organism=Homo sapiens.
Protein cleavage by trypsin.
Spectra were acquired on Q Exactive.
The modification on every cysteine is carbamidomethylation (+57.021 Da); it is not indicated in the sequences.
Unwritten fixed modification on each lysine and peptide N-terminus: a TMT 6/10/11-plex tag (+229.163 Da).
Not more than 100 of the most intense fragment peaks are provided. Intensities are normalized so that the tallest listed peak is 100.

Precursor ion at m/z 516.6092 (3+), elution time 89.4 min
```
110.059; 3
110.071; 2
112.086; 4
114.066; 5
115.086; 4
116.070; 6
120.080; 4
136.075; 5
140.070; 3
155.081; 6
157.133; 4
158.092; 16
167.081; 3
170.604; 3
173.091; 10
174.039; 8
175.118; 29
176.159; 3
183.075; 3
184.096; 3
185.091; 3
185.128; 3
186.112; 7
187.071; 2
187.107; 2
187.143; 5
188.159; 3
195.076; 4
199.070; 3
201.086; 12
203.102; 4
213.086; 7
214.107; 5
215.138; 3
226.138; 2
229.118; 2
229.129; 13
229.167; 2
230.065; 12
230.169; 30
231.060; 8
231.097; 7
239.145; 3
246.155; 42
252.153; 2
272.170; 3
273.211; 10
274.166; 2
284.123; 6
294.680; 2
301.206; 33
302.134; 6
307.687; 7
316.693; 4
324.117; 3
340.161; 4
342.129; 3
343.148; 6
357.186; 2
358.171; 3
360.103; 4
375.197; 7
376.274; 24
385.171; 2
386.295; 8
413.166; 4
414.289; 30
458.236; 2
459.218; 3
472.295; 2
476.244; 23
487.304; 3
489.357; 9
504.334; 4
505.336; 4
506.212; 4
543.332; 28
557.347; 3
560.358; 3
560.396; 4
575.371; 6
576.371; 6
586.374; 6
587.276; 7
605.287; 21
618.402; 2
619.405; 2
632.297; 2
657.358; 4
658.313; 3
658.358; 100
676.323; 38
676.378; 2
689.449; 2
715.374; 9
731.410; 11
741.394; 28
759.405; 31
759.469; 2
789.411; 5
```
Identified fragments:
immonium R-17: 112.09
int. LA-28: 157.13
y1-17: 158.09
int. AE-28: 173.09
y1: 175.12
int. AE-18: 183.08
int. LA: 185.13
int. TL-28: 187.14
int. AE: 201.09
int. ET-28: 203.10
int. ET-18: 213.09
int. TL: 215.14
y2-17: 229.13
intact tag: 230.17
int. ET: 231.10
y2: 246.16
a1: 273.21
int. AET-18: 284.12
b1: 301.21
int. AET: 302.13
y3-18: 357.19
y3-17: 358.17
y3: 375.20
a2: 386.30
b2: 414.29
y4-18: 458.24
y4-17: 459.22
y4: 476.24
b3: 543.33
y5-18: 587.28
y5: 605.29
y6-18: 658.31
b4: 658.36
y6: 676.32
a5: 731.41
b5-18: 741.39
b5: 759.41
y7: 789.41
Plausible peptides:
#1 ALEDTLAETEAR	0.99
PTMs: only the fixed ones
Mass error: +1.0 ppm
Matched intensity: 69%
Protein match: Keratin, type I cytoskeletal 19 (KRT19, P08727)
Residues: 319-330
Organism: Homo sapiens
Residues whose order the peaks leave open: none